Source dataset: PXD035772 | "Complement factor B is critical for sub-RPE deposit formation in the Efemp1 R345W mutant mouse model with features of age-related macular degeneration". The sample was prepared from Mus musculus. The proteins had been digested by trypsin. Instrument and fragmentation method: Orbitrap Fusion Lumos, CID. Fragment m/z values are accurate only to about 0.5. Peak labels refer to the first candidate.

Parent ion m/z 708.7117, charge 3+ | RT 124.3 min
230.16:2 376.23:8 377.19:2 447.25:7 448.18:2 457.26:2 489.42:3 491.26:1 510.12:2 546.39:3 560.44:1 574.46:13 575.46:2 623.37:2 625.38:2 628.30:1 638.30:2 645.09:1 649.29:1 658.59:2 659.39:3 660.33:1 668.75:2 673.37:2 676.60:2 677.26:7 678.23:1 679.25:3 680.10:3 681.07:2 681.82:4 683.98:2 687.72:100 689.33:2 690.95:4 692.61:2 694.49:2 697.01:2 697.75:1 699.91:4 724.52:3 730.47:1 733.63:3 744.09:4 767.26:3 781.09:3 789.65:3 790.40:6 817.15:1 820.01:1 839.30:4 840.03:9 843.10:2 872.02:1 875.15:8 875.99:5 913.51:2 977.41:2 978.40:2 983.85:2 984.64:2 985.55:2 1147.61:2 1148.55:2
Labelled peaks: 376.23: y1 +K[TMT6plex], 638.30: y3 +M[Oxidation]D, 767.26: y4 +E, 977.41: y6 +PL, 489.42: y6^2, 546.39: b2 +[TMT6plex]-C[Carbamidomethyl]R, 1147.61: b7, 574.46: b7^2, 679.25: b9^2 +PL, 744.09: b10^2 +E, 875.15: b12^2 +M[Oxidation]D, 377.19: y1 13C, 978.40: y6 13C
Best candidate: [TMT6plex]-C[Carbamidomethyl]RVPIYEPLEM[Oxidation]DK[TMT6plex]
Confidence: 99%
Could also be: -
PTMs: a TMT 6/10/11-plex tag on the N-terminus, carbamidomethylation on C1, oxidation on M11 and a TMT 6/10/11-plex tag on K13 | Formula: C88[13C]8H156N20[15N]2O27S2 | Calculated mass: 2123.1161 Da | Precursor mass error: -1.3 ppm | Matched intensity: 20% | Backbone bonds with an ion: 5 of 12 | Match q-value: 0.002 | Protein match: 5'-nucleotidase (Nt5e, Q61503) | Location: 481-493 | Taxon: Mus musculus | Residues the ladder does not order: C1-R2, V3-E7, P8-L9, M11-D12